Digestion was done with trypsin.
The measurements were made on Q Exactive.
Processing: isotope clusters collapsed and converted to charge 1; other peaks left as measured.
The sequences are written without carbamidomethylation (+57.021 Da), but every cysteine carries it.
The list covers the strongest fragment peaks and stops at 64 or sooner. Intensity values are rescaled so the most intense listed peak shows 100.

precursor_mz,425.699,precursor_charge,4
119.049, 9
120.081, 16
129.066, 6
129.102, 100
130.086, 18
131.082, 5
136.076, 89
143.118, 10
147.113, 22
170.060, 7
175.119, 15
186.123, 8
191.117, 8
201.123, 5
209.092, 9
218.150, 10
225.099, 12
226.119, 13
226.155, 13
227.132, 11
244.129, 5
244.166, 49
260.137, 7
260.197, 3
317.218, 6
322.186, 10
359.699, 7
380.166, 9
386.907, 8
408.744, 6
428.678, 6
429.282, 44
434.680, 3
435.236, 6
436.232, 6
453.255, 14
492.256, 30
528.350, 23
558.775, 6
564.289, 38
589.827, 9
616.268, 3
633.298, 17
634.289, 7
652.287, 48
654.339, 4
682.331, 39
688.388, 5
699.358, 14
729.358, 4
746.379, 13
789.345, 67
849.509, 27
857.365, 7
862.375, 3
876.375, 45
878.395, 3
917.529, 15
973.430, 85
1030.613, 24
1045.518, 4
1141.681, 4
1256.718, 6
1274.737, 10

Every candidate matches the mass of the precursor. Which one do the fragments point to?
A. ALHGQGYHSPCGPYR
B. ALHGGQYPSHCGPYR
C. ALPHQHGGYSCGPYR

It is B, ALHGGQYPSHCGPYR. Matched b and y ions: 7 for A, 10 for B and 4 for C.

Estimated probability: 99%
Fragment assignments: 136.076 [imm. Y] | 973.430 [y8] | 789.345 [y6] | 652.287 [y5] | 876.375 [y7] | 564.289 [b6] | 492.256 [y4] | 175.119 [y1] | 322.186 [b3] | 380.166 [internal-HGGQ] | 436.232 [b5] | 435.236 [y3]